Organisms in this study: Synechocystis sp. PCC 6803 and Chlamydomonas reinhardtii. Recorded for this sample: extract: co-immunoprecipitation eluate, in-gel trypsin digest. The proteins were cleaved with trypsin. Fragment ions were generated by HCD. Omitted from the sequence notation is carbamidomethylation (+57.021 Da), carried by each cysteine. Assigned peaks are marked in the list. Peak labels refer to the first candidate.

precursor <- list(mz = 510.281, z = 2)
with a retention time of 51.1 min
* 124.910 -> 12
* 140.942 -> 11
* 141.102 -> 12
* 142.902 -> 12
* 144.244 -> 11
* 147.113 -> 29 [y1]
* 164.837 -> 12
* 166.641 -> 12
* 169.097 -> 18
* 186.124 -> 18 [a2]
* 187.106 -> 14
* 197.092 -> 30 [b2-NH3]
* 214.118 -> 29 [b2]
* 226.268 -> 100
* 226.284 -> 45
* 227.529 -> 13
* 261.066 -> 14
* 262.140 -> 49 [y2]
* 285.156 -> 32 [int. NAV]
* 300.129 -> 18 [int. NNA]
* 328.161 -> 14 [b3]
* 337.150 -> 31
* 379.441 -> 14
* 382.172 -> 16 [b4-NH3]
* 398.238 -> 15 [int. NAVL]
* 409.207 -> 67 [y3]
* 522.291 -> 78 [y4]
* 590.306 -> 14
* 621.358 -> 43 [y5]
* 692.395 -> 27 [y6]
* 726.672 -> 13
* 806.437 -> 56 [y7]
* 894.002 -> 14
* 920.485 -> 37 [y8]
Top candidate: VNNAVLFDK (prob. 0.99)
Modified residues: none; Intensity explained: 60%; Cleavages seen: 8 of 8; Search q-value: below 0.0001; From protein: 40S ribosomal protein S25 (CHLRE_08g382500v5, A8IZ36); Organism: Chlamydomonas reinhardtii; Precursor neutral mass: 1018.547 Da